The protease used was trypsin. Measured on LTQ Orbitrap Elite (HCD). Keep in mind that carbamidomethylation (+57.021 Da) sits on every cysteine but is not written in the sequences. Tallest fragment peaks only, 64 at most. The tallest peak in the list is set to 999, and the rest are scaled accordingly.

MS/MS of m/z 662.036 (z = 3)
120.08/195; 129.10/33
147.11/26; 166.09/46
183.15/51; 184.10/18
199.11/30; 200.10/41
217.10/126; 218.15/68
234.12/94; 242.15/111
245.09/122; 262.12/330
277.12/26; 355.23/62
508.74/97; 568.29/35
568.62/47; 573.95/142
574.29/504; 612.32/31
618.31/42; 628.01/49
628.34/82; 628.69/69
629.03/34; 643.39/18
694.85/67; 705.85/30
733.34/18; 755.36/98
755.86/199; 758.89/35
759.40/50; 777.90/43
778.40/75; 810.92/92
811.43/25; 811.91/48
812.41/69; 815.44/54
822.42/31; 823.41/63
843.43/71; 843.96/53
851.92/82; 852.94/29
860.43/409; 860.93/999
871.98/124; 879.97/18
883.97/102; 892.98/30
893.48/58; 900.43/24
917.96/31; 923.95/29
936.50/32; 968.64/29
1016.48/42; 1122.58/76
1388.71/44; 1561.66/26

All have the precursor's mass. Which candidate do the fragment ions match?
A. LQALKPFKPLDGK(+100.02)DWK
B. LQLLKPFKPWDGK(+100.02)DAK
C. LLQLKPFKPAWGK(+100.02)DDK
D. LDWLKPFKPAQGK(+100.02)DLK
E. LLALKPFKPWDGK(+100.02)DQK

Candidate B, LQLLKPFKPWDGK(+100.02)DAK.

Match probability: 0.99
Ion assignments: Imm-F (120.08), y(1)-18 (129.10), y(1) (147.11), y(2) (218.15), b(2) (242.15), b(3) (355.23), y(8)^2 (508.74), y(5) (618.31), y(11)^2 (694.85), y(6) (733.34), y(12)^2 (758.89), y(13)^2 (815.44), y(14)^2 (871.98), b(14)^2 (883.97), b(8) (968.64), y(8) (1016.48), y(11) (1388.71)